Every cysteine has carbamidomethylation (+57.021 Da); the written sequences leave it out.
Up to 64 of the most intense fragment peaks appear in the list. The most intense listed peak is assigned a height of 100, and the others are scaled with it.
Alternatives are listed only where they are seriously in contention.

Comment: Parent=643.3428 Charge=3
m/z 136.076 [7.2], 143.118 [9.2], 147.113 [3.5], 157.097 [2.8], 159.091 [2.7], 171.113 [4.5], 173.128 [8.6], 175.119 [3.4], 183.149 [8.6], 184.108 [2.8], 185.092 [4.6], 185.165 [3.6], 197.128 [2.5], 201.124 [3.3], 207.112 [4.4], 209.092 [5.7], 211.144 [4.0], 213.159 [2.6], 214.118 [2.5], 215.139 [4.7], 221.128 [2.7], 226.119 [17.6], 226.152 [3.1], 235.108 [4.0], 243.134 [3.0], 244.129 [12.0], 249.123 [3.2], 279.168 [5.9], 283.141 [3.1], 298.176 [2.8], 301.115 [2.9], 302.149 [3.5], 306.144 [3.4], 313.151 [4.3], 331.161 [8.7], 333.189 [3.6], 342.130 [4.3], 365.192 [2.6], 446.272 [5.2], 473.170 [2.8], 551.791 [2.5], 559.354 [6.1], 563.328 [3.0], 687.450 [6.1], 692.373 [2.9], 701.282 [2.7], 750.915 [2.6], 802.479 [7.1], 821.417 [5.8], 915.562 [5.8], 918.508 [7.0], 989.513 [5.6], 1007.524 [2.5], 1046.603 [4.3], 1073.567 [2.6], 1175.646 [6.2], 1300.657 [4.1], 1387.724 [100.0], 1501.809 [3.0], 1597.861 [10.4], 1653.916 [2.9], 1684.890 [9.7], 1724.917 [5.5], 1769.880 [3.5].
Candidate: DKSPIPDEMLDKLIASR
Assignment confidence: almost certain, 99%
Next best: n/a
Modified residues: none; Formula: C83H142N22O28S; Calculated mass: 1927.0085 Da; Mass error: -1.0 ppm; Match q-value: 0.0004; Protein match: Peptidase M3A/M3B catalytic domain-containing protein (NEMVEDRAFT_v1g178888, A7RJZ8); Protein positions: 513-529; Precursor neutral mass: 1927.007 Da; Residues whose order the peaks leave open: D1-K2, P6-D7, A15-S16
Assigned peaks:
m/z 136.076 [7.2] ?, 143.118 [9.2] ?, 147.113 [3.5] ?, 157.097 [2.8] int. SP-CO, 159.091 [2.7] ?, 171.113 [4.5] ?, 173.128 [8.6] ?, 175.119 [3.4] y1, 183.149 [8.6] int. PI-CO, 184.108 [2.8] ?, 185.092 [4.6] int. SP, 185.165 [3.6] ?, 197.128 [2.5] ?, 201.124 [3.3] ?, 207.112 [4.4] ?, 209.092 [5.7] ?, 211.144 [4.0] int. PI, 213.159 [2.6] ?, 214.118 [2.5] ?, 215.139 [4.7] ?, 221.128 [2.7] ?, 226.119 [17.6] b2-H2O, 226.152 [3.1] ?, 235.108 [4.0] ?, 243.134 [3.0] ?, 244.129 [12.0] b2, 249.123 [3.2] ?, 279.168 [5.9] ?, 283.141 [3.1] ?, 298.176 [2.8] int. SPI, 301.115 [2.9] ?, 302.149 [3.5] ?, 306.144 [3.4] ?, 313.151 [4.3] b3-H2O, 331.161 [8.7] b3, 333.189 [3.6] y3, 342.130 [4.3] int. PDE, 365.192 [2.6] ?, 446.272 [5.2] y4, 473.170 [2.8] int. PDEM, 551.791 [2.5] ?, 559.354 [6.1] y5, 563.328 [3.0] ?, 687.450 [6.1] y6, 692.373 [2.9] ?, 701.282 [2.7] int. PDEMLD, 750.915 [2.6] y13++, 802.479 [7.1] y7, 821.417 [5.8] ?, 915.562 [5.8] y8, 918.508 [7.0] ?, 989.513 [5.6] ?, 1007.524 [2.5] ?, 1046.603 [4.3] y9, 1073.567 [2.6] ?, 1175.646 [6.2] y10, 1300.657 [4.1] ?, 1387.724 [100.0] y12, 1501.809 [3.0] ?, 1597.861 [10.4] y14, 1653.916 [2.9] ?, 1684.890 [9.7] y15, 1724.917 [5.5] ?, 1769.880 [3.5] ?.

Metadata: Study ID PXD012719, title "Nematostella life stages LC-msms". Taxonomy: Nematostella vectensis. The enzyme used for digestion was trypsin. Spectra from Q Exactive. These are deconvoluted peaks, so an ion of higher charge, the precursor included, can appear at its 1+ m/z.